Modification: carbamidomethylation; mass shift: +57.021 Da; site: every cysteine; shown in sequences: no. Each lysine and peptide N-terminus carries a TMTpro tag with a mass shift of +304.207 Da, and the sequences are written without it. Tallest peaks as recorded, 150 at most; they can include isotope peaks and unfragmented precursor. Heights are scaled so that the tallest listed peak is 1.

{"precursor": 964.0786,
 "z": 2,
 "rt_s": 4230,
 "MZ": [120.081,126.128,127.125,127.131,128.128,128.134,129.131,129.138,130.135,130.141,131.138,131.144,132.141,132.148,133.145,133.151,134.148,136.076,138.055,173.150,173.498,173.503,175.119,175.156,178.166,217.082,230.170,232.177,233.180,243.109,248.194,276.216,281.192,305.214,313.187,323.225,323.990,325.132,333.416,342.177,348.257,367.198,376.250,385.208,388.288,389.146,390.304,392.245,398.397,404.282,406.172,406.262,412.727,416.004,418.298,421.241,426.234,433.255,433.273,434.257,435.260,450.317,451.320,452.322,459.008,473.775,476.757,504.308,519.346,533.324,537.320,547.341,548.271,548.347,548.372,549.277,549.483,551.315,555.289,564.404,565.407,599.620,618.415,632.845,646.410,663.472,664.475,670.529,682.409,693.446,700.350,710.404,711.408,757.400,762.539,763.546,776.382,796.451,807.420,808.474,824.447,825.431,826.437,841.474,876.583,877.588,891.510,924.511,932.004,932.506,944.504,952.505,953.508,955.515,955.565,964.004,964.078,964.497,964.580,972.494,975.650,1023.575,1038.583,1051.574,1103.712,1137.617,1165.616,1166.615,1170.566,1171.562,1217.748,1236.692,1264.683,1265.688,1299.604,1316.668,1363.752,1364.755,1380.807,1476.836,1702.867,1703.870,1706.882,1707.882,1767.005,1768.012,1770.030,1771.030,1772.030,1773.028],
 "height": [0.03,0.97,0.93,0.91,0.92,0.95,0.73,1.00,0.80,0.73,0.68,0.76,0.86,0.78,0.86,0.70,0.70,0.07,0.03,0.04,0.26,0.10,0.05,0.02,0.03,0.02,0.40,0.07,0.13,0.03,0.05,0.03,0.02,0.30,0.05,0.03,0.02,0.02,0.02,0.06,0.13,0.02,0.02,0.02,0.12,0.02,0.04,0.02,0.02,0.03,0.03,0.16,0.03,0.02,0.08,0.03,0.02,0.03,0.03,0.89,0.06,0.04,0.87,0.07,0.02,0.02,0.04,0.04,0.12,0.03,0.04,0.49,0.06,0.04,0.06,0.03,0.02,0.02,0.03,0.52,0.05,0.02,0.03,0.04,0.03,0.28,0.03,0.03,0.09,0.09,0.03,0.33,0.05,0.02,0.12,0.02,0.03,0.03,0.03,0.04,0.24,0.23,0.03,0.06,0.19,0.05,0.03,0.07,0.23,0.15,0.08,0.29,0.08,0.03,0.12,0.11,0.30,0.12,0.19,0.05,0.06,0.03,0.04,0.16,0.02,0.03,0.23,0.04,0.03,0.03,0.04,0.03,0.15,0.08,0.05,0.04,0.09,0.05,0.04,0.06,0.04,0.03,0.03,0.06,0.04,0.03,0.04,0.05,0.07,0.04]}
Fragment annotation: tag reporter = 126.128, tag reporter = 127.125, tag reporter = 127.131, tag reporter = 128.128, tag reporter = 128.134, tag reporter = 129.131, tag reporter = 129.138, tag reporter = 130.135, tag reporter = 130.141, tag reporter = 131.138, tag reporter = 131.144, tag reporter = 132.141, tag reporter = 132.148, tag reporter = 133.145, tag reporter = 133.151, tag reporter = 134.148, Imm-Y = 136.076, internal-NQ = 243.109, tag ion = 305.214, internal-VNV = 313.187, internal-NQV = 342.177, internal-YNQ = 406.172, a_1+ = 406.262, b_1+ = 434.257, b_1+ isotope = 435.260, y_1+ = 451.320, y_1+ isotope = 452.322, a_2+ = 519.346, b_2+ = 547.341, b_2+ isotope = 548.347, y_2+ = 564.404, y_2+ isotope = 565.407, y_3+ = 663.472, y_3+ isotope = 664.475, a_3+ = 682.409, b_3+ = 710.404, b_3+ isotope = 711.408, y_4+ = 762.539, y_4+ isotope = 763.546, a_4+ = 796.451, b_4-NH3+ = 807.420, b_4+ = 824.447, y_5+ = 876.583, y_5+ isotope = 877.588, a_5+ = 924.511, b_5+ = 952.505, b_5+ isotope = 953.508, precursor-NH3++ = 955.565, precursor++ = 964.078, precursor++ isotope = 964.580, y_6+ = 975.650, a_6+ = 1023.575, b_6+ = 1051.574, y_7+ = 1103.712, a_7+ = 1137.617, b_7+ = 1165.616, b_7+ isotope = 1166.615, y_8+ = 1217.748, a_8+ = 1236.692, b_8+ = 1264.683, b_8+ isotope = 1265.688, b_9+ = 1363.752, b_9+ isotope = 1364.755, y_9+ = 1380.807, b_10+ = 1476.836
Rank 1: EIYNQVNVVLK
Confidence in the match: confident, 99%
Modified residues: only the fixed ones
Chemical formula: C76[13C]14H149N17[15N]4O24
Theoretical neutral mass: 1926.1435 Da
Share of listed intensity explained: 82%
Bond coverage: 10 of 10
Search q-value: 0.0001
Neutral mass: 1926.143 Da
Order not shown by the fragments: none

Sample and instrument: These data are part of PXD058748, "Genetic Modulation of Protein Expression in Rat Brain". The biological source of the sample is Rattus norvegicus. Peptides were produced with trypsin as the protease. Spectra from Orbitrap Fusion, fragmentation method HCD.